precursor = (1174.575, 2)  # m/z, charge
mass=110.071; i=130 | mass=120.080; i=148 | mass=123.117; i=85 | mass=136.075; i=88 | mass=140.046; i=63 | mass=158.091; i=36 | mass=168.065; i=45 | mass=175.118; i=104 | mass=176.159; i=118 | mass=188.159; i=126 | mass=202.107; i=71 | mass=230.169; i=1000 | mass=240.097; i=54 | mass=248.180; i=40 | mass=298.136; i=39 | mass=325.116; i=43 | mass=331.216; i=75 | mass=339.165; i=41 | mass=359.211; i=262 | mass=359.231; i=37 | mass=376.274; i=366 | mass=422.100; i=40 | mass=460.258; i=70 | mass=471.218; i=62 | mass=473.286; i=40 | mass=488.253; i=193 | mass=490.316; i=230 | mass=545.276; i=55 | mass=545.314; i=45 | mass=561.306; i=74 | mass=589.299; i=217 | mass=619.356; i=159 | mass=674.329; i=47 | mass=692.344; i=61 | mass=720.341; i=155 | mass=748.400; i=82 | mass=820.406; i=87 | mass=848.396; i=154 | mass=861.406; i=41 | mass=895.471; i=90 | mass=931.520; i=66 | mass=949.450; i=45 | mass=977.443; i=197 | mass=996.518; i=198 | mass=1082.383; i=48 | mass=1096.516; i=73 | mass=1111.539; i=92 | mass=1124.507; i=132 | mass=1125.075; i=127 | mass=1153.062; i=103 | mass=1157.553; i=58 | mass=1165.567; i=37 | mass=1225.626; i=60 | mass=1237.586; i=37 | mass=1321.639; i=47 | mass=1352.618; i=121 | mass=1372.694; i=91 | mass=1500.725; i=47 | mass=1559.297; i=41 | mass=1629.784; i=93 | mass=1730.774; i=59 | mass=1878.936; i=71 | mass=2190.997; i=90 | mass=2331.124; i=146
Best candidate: (+229.16)-EETMQEFLDTFEENK(+229.16)
Match probability: 0.99
PTMs: a TMT 6/10/11-plex tag on the N-terminus and a TMT 6/10/11-plex tag on K15
Formula: C97[13C]8H160N20[15N]2O36S
Calculated monoisotopic mass: 2347.1295 Da
Explained intensity: 64%
Bonds covered: 14 of 14
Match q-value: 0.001
Protein match: Intraflagellar transport protein 74 homolog (NEMVEDRAFT_v1g235861, A7SRQ9)
Location: 344-358
Organism: Nematostella vectensis
Fragment ions:
y1: 376.274
y2: 490.316
y3: 619.356
y4: 748.400
y5: 895.471
y6: 996.518
y7: 1111.539
y10: 1500.725
b1: 359.211
b2: 488.253
b3: 589.299
b4: 720.341
b5: 848.396
b6: 977.443
b7: 1124.507
b8: 1237.586
b9: 1352.618
y2-NH3: 473.286
a1: 331.216
a2: 460.258
a3: 561.306
a4: 692.344
a5: 820.406
a6: 949.450
a7: 1096.516
p-H2O++: 1165.567
immonium F: 120.080
cleaved tag: 230.169

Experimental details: Species: Nematostella vectensis. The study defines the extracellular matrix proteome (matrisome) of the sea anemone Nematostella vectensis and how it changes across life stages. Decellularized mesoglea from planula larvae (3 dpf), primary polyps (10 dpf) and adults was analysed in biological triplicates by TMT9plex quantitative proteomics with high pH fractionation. Sample conditions: material: decellularized mesoglea (extracellular matrix). Peptides were produced with trypsin as the protease. Spectra were acquired on Q Exactive.